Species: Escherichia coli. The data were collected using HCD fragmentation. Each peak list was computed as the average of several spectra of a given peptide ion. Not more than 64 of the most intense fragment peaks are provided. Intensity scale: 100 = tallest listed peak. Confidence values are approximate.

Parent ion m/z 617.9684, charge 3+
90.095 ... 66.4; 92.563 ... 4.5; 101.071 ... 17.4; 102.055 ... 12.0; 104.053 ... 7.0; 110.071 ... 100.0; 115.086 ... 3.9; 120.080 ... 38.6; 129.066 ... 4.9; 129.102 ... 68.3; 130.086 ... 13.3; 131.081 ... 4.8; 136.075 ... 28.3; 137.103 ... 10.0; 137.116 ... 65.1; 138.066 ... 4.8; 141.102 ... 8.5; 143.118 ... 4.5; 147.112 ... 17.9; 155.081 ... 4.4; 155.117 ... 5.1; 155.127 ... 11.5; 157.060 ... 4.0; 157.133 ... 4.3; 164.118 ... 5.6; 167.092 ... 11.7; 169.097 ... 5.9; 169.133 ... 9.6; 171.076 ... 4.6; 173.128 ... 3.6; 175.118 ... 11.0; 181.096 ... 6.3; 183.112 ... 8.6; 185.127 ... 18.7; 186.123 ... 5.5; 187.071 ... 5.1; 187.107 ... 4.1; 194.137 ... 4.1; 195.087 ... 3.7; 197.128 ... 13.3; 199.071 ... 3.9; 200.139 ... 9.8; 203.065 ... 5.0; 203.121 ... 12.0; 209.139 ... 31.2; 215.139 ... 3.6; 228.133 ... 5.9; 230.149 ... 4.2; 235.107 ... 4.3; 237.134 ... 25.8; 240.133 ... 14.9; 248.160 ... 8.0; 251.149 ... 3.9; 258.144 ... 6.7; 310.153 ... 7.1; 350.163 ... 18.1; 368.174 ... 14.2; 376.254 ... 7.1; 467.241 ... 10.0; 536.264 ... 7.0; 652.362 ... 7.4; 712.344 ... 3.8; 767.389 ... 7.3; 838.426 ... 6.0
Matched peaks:
102.06: immonium E
104.05: immonium M
110.07: immonium H
120.08: immonium F
129.10: y1-H2O
130.09: y1-NH3
147.11: y1
209.14: a2
230.15: y2-H2O
237.13: b2
248.16: y2
350.16: b3-H2O
368.17: b3
376.25: y3
467.24: b4
536.26: b5-H2O
652.36: y5
712.34: b7
767.39: y6
838.43: y7
Leading candidate: HVMVSTGTSNADFEKTK
Est. probability: 99%
Chemical formula: C78H126N22O28S
Monoisotopic mass: 1850.8833 Da
Share of listed intensity explained: 47%